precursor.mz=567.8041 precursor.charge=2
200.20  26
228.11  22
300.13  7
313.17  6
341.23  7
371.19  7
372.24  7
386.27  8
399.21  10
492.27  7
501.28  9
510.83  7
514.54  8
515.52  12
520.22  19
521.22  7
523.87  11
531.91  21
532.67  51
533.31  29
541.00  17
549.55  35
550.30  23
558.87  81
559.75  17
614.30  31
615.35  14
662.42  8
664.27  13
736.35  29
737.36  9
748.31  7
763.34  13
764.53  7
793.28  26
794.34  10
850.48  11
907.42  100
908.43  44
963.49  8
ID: NLGSTLETTAK
Match confidence: 99%
Modified residues: none
Formula: C47H83N13O19
Theoretical neutral mass: 1133.5928 Da
Share of listed intensity explained: 41%
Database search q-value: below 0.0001
Marked peaks: 200.20 [a2 or y2-H2O], 228.11 [b2], 510.83 [y10 2+], 558.87 [precursor-H2O 2+], 662.42 [y6], 763.34 [y7], 764.53 [y7 isotope], 850.48 [y8], 907.42 [y9], 908.43 [y9 isotope]

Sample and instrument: Sample origin: Eubacterium limosum. Experimental condition: strain: ATCC 8486; genome: CP019962.1; material: cells; treatment: gamma-butyrobetaine as growth substrate; dose: 50 mM; medium: defined anaerobic low salt medium. Proteins were digested with trypsin. Note that the instrument was Orbitrap Fusion. MS2 resolution: low (0.5 m/z tolerance).